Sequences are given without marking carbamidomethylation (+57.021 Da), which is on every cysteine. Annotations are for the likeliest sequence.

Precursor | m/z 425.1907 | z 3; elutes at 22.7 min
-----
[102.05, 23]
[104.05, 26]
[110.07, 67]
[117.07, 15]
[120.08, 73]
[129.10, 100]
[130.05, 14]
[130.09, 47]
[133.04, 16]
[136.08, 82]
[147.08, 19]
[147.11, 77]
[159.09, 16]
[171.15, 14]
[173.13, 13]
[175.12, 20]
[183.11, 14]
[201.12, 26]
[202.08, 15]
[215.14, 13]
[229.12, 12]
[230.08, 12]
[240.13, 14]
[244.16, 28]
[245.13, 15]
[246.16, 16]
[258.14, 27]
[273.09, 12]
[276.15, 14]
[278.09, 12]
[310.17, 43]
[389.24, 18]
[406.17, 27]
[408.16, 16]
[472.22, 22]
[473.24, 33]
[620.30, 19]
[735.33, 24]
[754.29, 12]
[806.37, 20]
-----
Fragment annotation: 147.11 y1 | 276.15 y2 | 389.24 y3 | 806.37 y7 | 472.22 y8(2+) | 754.29 b7 | 129.10 y1-18 | 130.09 y1-17 | 258.14 y2-18 | 117.07 a2 | 102.05 imm E | 104.05 imm M | 110.07 imm H | 159.09 imm W
Putative IDs:
1) SGWHGDNMLEK - firm, 99%
Mods: none
Chemical formula: C54H80N16O18S
Calculated mass: 1272.5557 Da
Error: -4.3 ppm
Bond coverage: 6 of 10
From protein: Elongation factor 1-alpha (LOC116294151, A0A6P8HMH9)
Residues whose order the peaks leave open: S1-W3, G5-N7

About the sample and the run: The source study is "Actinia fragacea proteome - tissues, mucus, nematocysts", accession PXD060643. This one is from Actinia fragacea. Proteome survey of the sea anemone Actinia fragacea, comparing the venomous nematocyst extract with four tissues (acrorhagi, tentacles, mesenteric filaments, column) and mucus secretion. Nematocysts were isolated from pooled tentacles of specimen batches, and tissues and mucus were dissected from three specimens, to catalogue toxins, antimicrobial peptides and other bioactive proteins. For digestion, trypsin was used. Fragmentation was carried out by HCD, with Q Exactive HF as the instrument.